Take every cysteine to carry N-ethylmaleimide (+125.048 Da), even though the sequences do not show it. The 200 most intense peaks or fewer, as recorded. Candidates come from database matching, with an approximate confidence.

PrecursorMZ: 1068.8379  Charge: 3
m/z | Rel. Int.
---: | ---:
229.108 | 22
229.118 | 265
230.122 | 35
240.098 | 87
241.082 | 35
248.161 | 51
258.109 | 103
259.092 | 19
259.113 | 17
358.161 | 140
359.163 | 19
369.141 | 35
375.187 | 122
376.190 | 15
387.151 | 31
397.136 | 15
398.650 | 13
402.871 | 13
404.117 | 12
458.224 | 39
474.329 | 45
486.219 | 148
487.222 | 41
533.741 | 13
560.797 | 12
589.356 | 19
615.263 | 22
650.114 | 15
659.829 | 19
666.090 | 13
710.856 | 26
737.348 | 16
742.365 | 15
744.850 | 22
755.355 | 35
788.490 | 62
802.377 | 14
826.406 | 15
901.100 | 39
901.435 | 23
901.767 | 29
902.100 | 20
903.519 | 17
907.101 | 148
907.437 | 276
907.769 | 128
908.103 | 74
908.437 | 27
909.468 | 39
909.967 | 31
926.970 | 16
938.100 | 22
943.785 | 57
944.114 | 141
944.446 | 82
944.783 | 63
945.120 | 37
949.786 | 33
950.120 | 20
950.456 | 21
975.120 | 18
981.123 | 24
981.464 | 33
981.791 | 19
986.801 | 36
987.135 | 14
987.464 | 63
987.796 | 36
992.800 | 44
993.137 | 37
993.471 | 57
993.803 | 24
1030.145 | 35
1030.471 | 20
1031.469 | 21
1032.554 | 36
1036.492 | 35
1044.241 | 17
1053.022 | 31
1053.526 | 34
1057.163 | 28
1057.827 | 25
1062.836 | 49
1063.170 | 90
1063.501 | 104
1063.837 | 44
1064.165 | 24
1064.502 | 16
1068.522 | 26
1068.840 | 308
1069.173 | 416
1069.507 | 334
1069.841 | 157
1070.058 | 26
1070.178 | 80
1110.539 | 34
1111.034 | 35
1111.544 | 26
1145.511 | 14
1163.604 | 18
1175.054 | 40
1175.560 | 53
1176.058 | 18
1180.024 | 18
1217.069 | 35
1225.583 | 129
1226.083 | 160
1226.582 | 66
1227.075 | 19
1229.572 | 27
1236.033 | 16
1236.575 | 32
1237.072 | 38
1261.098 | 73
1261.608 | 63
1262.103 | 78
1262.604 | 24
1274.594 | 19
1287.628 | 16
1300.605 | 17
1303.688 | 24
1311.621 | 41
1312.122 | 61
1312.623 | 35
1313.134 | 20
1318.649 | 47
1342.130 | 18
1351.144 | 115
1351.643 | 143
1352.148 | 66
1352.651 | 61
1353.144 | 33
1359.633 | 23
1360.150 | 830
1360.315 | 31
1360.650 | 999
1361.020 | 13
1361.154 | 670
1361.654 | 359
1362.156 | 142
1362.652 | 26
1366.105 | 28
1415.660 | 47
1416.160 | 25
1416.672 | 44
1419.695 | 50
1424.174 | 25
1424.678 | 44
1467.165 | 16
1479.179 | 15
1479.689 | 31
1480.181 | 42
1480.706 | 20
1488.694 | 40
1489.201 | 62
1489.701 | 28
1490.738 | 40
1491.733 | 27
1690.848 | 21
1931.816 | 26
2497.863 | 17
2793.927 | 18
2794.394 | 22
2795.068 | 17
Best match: VEEQPTATEDATDKAQATGNDEDAKDLITK - confident
Monoisotopic mass: 3203.4954 Da
Share of listed intensity explained: 74%
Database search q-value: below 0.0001
Precursor neutral mass: 3203.492 Da
Order not shown by the fragments: V1-E2, A11-D13, K14-Q16, G19-D21, A24-K25, T29-K30
Assignments:
* 1360.65 = y26++ 13C
* 1360.15 = y26++
* 1361.15 = y26++ 13C2
* 1069.17 = parent+++ 13C
* 1361.65 = y26++ 13C3
* 1069.51 = parent+++ 13C2
* 1068.84 = parent+++
* 229.12 = b2
* 1226.08 = y23++ 13C
* 1069.84 = parent+++ 13C3
* 486.22 = b4
* 1351.64 = y26-H2O++ 13C
* 358.16 = b3
* 1225.58 = y23++
* 1351.14 = y26-H2O++
* 1063.50 = parent-H2O+++ 13C2
* 258.11 = EQ internal
* 1063.17 = parent-H2O+++ 13C
* 240.10 = EQ-H2O internal
* 1262.10 = y24++ 13C2
* 1261.10 = y24++
* 1226.58 = y23++ 13C2
* 1352.15 = y26-H2O++ 13C2
* 1261.61 = y24++ 13C
* 1489.20 = y28++ 13C
* 788.49 = y7
* 1352.65 = y26-H2O++ 13C3
* 1312.12 = y25++ 13C
* 993.47 = y28+++ 13C2
* 1175.56 = y22++ 13C
* 248.16 = y2
* 1419.70 = y13
* 1062.84 = parent-H2O+++
* 1318.65 = y12
* 1415.66 = y27-NH3++
* 474.33 = y4
* 1424.68 = y27++ 13C
* 992.80 = y28+++
* 1063.84 = parent-H2O+++ 13C3
* 1416.67 = y27-NH3++ 13C2
* 1480.18 = y28-H2O++ 13C
* 487.22 = b4 13C
* 1311.62 = y25++
* 1488.69 = y28++
* 1490.74 = y14
* 1175.05 = y22++
* 909.47 = y17++
* 458.22 = a4
* 993.14 = y28+++ 13C
* 1032.55 = y9
* 1111.03 = y21++ 13C
* 230.12 = b2 13C
* 1312.62 = y25++ 13C2
* 369.14 = EEQ-H2O internal
* 241.08 = EE-H2O internal
* 1217.07 = y23-NH3++
* 755.36 = b7
* 1053.53 = y20++ 13C
* 1110.54 = y21++
* 949.79 = y27+++
* 1053.02 = y20++
* 909.97 = y17++ 13C
* 1479.69 = y28-H2O++
* 387.15 = EEQ internal
* 1489.70 = y28++ 13C2
* 1366.11 = b26++
* 1491.73 = y14 13C
* 1111.54 = y21++ 13C2
* 1416.16 = y27-NH3++ 13C
* 1424.17 = y27++
* 1262.60 = y24++ 13C3
* 993.80 = y28+++ 13C3
* 615.26 = PTATED internal
* 950.46 = y27+++ 13C2
* 1313.13 = y25++ 13C3
* 950.12 = y27+++ 13C
* 659.83 = y12++
* 1227.08 = y23++ 13C3
* 259.09 = EE internal
* 589.36 = y5
* 359.16 = b3 13C
* 1176.06 = y22++ 13C2
* 903.52 = y8
* 259.11 = EQ internal 13C
* 737.35 = b7-H2O
* 1236.03 = b24-NH3++
* 1479.18 = b28++

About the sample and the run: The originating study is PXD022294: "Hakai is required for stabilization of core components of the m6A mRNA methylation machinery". Sample from Drosophila melanogaster. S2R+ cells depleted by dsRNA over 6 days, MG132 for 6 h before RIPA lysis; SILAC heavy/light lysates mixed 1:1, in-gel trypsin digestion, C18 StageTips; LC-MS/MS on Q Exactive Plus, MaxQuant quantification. Sample conditions: strain: S2R+; material: cells; genotype: control knockdown (lacZ dsRNA). Protein cleavage by trypsin. The instrument was Q Exactive Plus, and the fragmentation method was HCD.